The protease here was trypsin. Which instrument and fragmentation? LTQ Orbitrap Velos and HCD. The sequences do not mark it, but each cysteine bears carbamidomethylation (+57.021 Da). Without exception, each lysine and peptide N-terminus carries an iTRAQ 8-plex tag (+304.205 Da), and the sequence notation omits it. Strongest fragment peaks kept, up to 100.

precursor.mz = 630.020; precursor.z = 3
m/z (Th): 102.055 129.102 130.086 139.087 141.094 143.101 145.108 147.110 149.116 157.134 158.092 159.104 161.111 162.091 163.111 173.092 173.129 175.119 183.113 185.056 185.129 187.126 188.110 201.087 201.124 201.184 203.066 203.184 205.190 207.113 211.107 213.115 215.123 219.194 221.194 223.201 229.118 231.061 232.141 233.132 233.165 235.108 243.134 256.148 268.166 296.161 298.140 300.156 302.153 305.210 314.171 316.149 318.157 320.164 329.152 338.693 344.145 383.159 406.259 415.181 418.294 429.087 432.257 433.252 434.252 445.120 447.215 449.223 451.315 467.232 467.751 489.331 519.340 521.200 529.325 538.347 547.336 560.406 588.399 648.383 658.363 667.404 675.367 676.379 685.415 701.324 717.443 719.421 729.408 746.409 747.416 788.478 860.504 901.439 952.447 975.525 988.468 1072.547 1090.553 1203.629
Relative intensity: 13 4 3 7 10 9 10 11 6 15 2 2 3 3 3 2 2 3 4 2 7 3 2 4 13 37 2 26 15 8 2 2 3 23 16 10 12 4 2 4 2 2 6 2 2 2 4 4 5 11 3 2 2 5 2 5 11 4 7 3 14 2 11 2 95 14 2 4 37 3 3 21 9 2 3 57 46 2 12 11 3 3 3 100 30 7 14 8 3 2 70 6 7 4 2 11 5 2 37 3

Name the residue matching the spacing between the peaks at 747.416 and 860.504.
The peaks are 113.088 apart, matching leucine or isoleucine (L/I) with residue mass 113.084.

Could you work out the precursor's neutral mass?
Applying (m/z − 1.00728) × 3 yields 1887.038 Da.

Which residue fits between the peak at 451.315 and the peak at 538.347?
A difference of 87.032 is observed; it matches serine (S), residue mass 87.032.

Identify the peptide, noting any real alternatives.
ELEALDDIFSK (prob. 0.99)

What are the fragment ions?
Imm-E	102.06
internal AL-CO	157.13
internal EA-CO	173.09
internal AL	185.13
internal EA	201.09
internal LD-CO	201.12
internal DD-CO	203.07
internal FS-CO	207.11
internal LD	229.12
internal DD	231.06
internal FS	235.11
internal LE	243.13
internal LEA-H2O	296.16
internal ALD	300.16
cleaved tag	305.21
internal LEA	314.17
internal LDD	344.15
a1	406.26
internal ALDD	415.18
b1	434.25
y1	451.32
a2	519.34
b2-H2O	529.33
y2	538.35
b2	547.34
a3	648.38
b3-H2O	658.36
y3-H2O	667.40
b3	676.38
y3	685.42
a4	719.42
b4-H2O	729.41
b4	747.42
b5	860.50
b6	975.53
b7-H2O	1072.55
b7	1090.55
b8	1203.63

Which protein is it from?
Neudesin (Nenf, Q6IUR5, Rattus norvegicus), residues 120 to 130.